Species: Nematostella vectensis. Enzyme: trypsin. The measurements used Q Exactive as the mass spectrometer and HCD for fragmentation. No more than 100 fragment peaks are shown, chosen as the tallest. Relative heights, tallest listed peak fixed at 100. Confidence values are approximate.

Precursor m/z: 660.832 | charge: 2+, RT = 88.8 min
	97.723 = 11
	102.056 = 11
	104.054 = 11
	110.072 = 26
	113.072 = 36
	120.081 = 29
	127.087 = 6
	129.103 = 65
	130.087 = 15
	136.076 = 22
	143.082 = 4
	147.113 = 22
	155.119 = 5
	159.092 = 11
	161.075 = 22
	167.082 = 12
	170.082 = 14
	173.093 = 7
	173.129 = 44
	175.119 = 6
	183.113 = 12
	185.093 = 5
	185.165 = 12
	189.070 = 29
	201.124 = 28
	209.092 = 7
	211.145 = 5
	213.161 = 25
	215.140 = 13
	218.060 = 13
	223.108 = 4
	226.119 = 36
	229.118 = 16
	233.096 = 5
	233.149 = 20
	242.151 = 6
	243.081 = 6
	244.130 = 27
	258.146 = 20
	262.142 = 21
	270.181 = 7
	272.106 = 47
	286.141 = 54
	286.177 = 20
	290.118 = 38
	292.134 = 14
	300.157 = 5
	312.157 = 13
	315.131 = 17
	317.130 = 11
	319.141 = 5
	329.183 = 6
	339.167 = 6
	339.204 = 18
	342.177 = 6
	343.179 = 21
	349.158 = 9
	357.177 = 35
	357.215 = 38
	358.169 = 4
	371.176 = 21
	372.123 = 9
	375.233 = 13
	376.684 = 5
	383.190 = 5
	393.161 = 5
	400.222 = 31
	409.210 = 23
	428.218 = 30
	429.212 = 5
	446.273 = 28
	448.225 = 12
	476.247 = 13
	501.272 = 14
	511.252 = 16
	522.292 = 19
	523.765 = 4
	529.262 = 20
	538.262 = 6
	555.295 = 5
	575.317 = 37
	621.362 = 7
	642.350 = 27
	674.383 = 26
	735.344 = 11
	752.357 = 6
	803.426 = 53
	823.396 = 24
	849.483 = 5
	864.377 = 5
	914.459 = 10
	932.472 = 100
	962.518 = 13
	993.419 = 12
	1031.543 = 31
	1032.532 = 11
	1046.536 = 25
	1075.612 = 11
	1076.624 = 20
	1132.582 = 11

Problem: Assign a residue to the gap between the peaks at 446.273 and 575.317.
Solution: The two peaks differ by 129.044; this matches glutamate (E), residue mass 129.043.

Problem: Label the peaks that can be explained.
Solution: 175.12 y1, 375.23 y3, 446.27 y4, 575.32 y5, 674.38 y6, 803.43 y7, 932.47 y8, 1031.54 y9, 1132.58 y10, 189.07 b2, 290.12 b3, 329.18 y6-NH3 2+, 914.46 y8-H2O, 272.11 b3-H2O, 371.18 b4-H2O, 161.08 a2, 300.16 internal VEA, 102.06 E immonium, 104.05 M immonium

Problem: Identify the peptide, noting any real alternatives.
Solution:
1. GMTVEEVEALSR	99%

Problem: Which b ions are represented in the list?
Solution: b2 and b3.

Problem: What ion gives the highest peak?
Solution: The ion y8 accounts for m/z 932.472: the last 8 residues (EEVEALSR), charge 1+.